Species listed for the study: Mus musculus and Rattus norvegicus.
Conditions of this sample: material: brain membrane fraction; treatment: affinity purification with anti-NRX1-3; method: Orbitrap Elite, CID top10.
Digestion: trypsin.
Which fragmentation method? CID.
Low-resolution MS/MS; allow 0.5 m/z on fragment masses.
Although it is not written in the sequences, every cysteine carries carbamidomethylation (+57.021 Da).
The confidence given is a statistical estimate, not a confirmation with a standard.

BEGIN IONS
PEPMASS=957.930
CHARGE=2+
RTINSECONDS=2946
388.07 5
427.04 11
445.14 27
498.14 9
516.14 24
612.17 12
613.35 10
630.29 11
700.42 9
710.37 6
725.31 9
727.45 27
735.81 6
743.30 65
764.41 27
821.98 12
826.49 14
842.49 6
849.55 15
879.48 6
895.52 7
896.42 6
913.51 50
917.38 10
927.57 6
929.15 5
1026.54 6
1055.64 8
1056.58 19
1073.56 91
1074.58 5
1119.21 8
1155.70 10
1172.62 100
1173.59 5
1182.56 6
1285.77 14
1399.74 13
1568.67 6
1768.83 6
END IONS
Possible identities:
#1 (+27.99)-EDDGANIVCSVNHESLK (90%)
Modifications: formylation on the N-terminus; Theoretical neutral mass: 1913.8425 Da; Cleavages seen: 14 of 16; Source protein: Cell adhesion molecule 3 (Cadm3, Q99N28); Location: 199-215; Taxon: Mus musculus
Interpreted peaks:
ion	m/z
y(10)	1172.62
y(9)	1073.56
b(7)	743.30
y(8)	913.51
b(4)	445.14
y(6)	727.45
y(14)++	764.41
b(5)	516.14
y(9)-NH3	1056.58
y(11)	1285.77
y(7)	826.49
y(12)	1399.74
y(15)++	821.98
b(6)-H2O	612.17
b(4)-H2O	427.04
b(6)	630.29
y(5)	613.35
b(7)-H2O	725.31
b(5)-H2O	498.14
y(12)++	700.42
y(8)-H2O	895.52
b(14)	1568.67
y(16)++	879.48
b(16)	1768.83
y(6)-NH3	710.37
y(13)++	735.81
b(8)	842.49
b(3)	388.07
y(9) M+1	1074.58
y(10) M+1	1173.59